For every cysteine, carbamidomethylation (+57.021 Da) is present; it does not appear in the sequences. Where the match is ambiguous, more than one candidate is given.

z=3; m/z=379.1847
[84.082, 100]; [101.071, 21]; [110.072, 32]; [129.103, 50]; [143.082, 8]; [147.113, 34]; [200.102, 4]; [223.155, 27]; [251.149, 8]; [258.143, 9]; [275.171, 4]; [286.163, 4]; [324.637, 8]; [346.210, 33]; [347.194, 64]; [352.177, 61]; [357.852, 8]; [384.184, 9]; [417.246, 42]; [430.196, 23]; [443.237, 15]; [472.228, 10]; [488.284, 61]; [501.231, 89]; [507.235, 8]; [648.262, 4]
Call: KADDAM(ox)AAAQK
Assignment confidence: 99%
Competing matches: none close
Molecular formula: C45H78N14O18S
Theoretical neutral mass: 1134.5339 Da
Precursor error: -1.5 ppm
Bonds covered: 7 of 10
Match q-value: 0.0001
Protein: Major outer membrane lipoprotein (oprI, Q88KG8)
Neutral mass: 1134.532 Da
Residues the ladder does not order: K1-D4
Labelled peaks: y1 at 147.113, y2 at 275.171, y3 at 346.210, y4 at 417.246, y5 at 488.284, b4 at 430.196, b5 at 501.231, b6 at 648.262, b6 2+ at 324.637, y1-H2O at 129.103, y2-NH3 at 258.143, prec-CH4SO 3+ at 357.852, internal AA at 143.082, internal AQ at 200.102, K-NH3 immonium at 84.082, Q immonium at 101.071

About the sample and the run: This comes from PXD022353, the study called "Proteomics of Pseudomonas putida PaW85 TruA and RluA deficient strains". Taxonomy: Pseudomonas putida KT2440. The study asks how loss of the tRNA pseudouridine synthases TruA or RluA changes the proteome of Pseudomonas putida, in relation to an elevated mutation frequency. Wild-type, truA deletion and rluA deletion strains were grown in three independent cultures each to mid-log phase and compared by label-free whole-cell proteomics. Experimental condition: strain: PaW85 (KT2440 isogenic); material: whole cells; genotype: truA deletion; medium: M9 glucose + casamino acids; time: mid-log phase. Digestion protease: trypsin. Run on LTQ Orbitrap XL.